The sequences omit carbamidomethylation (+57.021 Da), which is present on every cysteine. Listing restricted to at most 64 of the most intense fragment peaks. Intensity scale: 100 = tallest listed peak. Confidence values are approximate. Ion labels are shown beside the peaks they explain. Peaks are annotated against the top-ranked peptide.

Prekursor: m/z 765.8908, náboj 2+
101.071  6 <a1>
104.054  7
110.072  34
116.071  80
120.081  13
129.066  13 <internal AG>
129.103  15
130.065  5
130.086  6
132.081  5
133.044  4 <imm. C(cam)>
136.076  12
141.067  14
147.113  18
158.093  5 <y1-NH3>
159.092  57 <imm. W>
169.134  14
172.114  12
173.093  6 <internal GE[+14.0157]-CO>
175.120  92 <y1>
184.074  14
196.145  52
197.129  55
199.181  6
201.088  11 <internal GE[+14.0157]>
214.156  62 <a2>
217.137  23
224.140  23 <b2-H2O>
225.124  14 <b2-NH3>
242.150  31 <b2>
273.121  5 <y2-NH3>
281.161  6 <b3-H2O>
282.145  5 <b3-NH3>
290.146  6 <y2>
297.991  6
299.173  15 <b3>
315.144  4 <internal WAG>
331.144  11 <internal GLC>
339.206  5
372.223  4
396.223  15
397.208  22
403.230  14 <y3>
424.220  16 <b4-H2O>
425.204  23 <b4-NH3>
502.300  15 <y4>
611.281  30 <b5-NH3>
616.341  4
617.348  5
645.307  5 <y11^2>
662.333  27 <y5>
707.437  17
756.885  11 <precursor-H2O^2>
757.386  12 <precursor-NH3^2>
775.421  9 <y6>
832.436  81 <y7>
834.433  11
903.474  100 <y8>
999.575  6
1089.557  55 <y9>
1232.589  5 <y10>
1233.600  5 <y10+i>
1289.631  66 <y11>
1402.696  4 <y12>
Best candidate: QLGE[+14.0157]WAGLCVLDR (prob. 90%)
Molecular formula: C67H107N19O20S
Cleavages seen: 12 of 12
From protein: 40S ribosomal protein S12 (NCU06432, Q7RV74)

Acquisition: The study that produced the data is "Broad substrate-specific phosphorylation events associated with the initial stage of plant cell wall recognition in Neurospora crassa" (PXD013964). The analysed material came from Neurospora crassa. Experimental condition: strain: FGSC 2489; genotype: wild type; medium: Vogel's salts, pre-grown on 2% sucrose; treatment: cellobiose; dose: 0.5%; time: 2 minute. Enzyme used for proteolysis: trypsin. Which instrument? Q Exactive.